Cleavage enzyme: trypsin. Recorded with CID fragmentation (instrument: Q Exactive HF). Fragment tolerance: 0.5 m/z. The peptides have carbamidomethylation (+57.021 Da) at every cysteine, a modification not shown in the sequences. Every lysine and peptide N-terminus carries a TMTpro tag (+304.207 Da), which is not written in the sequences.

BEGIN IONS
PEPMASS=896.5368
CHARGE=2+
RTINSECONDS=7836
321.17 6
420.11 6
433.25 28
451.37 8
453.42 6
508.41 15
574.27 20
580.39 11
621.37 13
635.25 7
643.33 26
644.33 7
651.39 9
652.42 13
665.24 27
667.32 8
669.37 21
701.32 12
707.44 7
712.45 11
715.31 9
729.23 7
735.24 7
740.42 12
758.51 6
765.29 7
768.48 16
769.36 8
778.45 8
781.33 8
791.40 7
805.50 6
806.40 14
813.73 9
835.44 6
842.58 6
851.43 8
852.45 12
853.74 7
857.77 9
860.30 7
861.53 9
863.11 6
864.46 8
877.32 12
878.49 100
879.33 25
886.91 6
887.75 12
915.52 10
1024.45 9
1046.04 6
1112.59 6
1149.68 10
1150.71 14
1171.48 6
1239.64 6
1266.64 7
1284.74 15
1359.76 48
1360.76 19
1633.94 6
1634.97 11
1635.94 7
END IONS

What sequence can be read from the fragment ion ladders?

The precursor's neutral mass is 1791.059 Da, given m/z 896.5368 and charge 2+.

y series read C-terminus first; origin at water plus a proton (19.018):
y1 451.37: +432.35 = K(+304.21)
y2 508.41: +57.04 = G
y3 621.37: +112.96 = L/I
y4 768.48: +147.11 = F
y5 915.52: +147.04 = F
y7 1149.68: +234.16 = tentatively A + Y, or F + S, or H + P, or M(+15.99) + S, order unknown
y9 1359.76: +210.08 = tentatively L/I + P, order unknown
The last y ion falls 432.31 short of MH+, which corresponds to Q with the terminal +304.21

Stepping through the b ions from the N-terminus, beginning from a proton (1.007):
b1 433.25: +432.24 = Q with the terminal +304.21
b3 643.33: +210.08 = tentatively L/I + P, order unknown
b(n) 1024.45: +381.12 = a gap of unknown composition
b(n) 1171.48: +147.03 = F
b(n) 1284.74: +113.26 = L/I
From: last b ion; to: whole peptide (MH+ - H2O); difference: 489.32 = tentatively G + K(+304.21), order unknown

Partial sequence: Q[210.08][234.16]FFLGK. I and L are not distinguished.

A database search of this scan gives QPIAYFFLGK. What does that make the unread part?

PI weighs 210.137, for the gap of 210.08.
AY weighs 234.100, for the gap of 234.16.
Its calculated mass is 1791.058 Da, and the precursor gives 1791.059.

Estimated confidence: 99%
Fragment matches: 451.37 (y1); 508.41 (y2); 621.37 (y3); 768.48 (y4); 915.52 (y5); 1149.68 (y7); 1359.76 (y9); 433.25 (b1); 643.33 (b3); 1024.45 (b6); 1171.48 (b7); 1284.74 (b8); 1266.64 (b8-H2O); 887.75 (precursor-H2O++); 644.33 (b3 isotope); 769.36 (y4 isotope); 1360.76 (y9 isotope)